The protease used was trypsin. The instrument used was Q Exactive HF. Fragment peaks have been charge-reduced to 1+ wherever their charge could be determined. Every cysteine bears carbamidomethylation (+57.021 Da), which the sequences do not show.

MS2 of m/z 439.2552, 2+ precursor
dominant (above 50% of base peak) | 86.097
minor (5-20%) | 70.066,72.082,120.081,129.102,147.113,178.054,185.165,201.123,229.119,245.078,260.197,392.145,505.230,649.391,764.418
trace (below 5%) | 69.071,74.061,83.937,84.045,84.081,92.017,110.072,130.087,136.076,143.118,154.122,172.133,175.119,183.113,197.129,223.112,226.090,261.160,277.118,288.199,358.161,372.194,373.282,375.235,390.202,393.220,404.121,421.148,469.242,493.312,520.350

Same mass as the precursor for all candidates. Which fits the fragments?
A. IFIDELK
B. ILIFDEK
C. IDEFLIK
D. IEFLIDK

C
Per candidate, the matched b and y ions number 4 for A, 2 for B, 9 for C and 3 for D.

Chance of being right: 99%
Annotated peaks: {"imm E-H2O": 84.045, "imm K-NH3": 84.081, "imm L/I": 86.097, "imm F": 120.081, "y1-H2O": 129.102, "y1-NH3": 130.087, "y1": 147.113, "a2": 201.123, "b2": 229.119, "internal DE": 245.078, "y2": 260.197, "internal FL": 261.160, "internal EF": 277.118, "b3": 358.161, "internal EFL-H2O": 372.194, "y3": 373.282, "internal EFL": 390.202, "internal DEF": 392.145, "b4": 505.230, "y4": 520.350, "y5": 649.391, "y6": 764.418}